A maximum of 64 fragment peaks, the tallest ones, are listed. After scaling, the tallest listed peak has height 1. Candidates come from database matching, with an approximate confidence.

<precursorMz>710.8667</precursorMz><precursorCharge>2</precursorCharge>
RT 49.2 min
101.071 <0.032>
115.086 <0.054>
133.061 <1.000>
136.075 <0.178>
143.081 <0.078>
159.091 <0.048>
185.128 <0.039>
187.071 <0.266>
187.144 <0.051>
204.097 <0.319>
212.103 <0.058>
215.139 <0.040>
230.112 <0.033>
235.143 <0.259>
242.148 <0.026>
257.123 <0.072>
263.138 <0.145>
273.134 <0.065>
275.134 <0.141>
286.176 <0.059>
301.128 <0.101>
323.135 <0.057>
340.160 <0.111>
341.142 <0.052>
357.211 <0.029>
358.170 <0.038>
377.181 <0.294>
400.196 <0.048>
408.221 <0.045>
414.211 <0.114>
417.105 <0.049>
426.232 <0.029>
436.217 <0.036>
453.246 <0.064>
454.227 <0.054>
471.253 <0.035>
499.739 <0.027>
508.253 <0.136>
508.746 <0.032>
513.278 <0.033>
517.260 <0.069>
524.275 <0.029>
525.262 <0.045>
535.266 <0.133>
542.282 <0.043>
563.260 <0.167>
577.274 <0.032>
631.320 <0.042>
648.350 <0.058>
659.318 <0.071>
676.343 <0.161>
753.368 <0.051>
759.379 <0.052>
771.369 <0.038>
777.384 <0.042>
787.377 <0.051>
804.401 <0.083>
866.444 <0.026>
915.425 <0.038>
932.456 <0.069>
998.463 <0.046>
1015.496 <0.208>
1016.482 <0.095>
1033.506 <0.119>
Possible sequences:
#1 DTKWLTLEVC(+57.02)R - 90%
Mods: carbamidomethylation on C10
Precursor error: +0.6 ppm
Bond coverage: 3 of 10
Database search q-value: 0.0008
Order taken from the database: D1-L5, E8-R11
Annotated peaks:
563.260 → y4
676.343 → y5
777.384 → y6
659.318 → y5-NH3
759.379 → y6-H2O
159.091 → imm. W

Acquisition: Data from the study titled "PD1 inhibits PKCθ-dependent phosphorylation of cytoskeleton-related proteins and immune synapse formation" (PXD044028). Species: Homo sapiens. The study asks which intracellular pathways PD1 engagement targets in primary human T cells, using phosphoproteomics and PKCθ co-immunoprecipitation. These runs are PKCθ immunoprecipitates from CD4 T cells triggered with TCR-stimulatory beads carrying PDL1 (PD1 triggering) or a control protein (TACI). Sample details: material: primary CD4 T cells; extract: anti-PKCθ immunoprecipitation. enzyme=trypsin.